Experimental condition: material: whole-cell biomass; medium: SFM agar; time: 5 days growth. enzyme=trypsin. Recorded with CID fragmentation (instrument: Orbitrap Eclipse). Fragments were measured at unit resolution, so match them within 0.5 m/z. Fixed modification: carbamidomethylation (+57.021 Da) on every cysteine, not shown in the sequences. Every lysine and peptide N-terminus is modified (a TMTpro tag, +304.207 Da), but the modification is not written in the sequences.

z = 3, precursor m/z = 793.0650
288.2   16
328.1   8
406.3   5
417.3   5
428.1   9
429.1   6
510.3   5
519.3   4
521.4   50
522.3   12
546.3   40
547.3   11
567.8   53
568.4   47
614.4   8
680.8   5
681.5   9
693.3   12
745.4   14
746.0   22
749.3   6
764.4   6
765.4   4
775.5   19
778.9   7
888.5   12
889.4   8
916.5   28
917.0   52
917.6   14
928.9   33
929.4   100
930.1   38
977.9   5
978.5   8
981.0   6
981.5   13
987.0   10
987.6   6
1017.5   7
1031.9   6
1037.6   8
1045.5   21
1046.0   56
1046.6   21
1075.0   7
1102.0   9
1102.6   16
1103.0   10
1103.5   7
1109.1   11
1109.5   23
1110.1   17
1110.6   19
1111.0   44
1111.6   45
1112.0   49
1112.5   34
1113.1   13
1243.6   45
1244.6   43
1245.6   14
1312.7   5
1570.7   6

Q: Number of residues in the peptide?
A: 19 amino acid residues.

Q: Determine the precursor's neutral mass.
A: With 1.00728 as the proton mass, (m/z − 1.00728) × 3 = 2376.173 Da.

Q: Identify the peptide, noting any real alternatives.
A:
#1 TDGSVVRDPEEVGADEELR [0.99]

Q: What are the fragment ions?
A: 288.2 y2 | 417.3 y3 | 546.3 y4 | 888.5 y8 | 1017.5 y9 | 1243.6 y11 | 929.4 y17^2 | 406.3 b1 | 521.4 b2 | 764.4 b5 | 510.3 b7^2 | 567.8 b8^2 | 680.8 b10^2 | 745.4 b11^2 | 916.5 b15^2 | 981.0 b16^2 | 1045.5 b17^2 | 1102.0 b18^2 | 1570.7 b12-H2O | 522.3 b2 M+1 | 547.3 y4 M+1 | 889.4 y8 M+1 | 1244.6 y11 M+1

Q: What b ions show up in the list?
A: b1, b2, b5, b7, b8, b10, b11, b15, b16, b17 and b18.

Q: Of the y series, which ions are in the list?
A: y2, y3, y4, y8, y9, y11 and y17.